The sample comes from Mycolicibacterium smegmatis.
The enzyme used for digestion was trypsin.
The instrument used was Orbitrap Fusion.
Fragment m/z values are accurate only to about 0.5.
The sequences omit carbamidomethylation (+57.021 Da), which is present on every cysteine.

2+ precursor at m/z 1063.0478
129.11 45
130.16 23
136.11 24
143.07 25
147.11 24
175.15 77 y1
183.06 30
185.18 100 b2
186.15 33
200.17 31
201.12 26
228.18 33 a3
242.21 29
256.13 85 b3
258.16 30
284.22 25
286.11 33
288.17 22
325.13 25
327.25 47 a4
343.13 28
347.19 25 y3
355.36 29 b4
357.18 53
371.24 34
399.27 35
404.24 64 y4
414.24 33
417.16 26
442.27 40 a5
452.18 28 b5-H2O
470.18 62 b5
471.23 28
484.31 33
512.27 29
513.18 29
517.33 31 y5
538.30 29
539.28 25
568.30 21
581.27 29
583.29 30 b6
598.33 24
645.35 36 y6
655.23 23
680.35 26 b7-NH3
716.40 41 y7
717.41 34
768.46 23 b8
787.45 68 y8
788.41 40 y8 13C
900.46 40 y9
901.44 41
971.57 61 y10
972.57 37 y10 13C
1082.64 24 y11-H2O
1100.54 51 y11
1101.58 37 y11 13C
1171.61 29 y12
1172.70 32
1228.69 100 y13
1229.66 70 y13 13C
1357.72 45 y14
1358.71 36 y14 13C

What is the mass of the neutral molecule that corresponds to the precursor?
2124.081 Da, where the mass equals 2 times (m/z − 1.00728).

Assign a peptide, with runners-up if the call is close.
1) IAAVDLNAEGAEALAAQLGGDR (99%)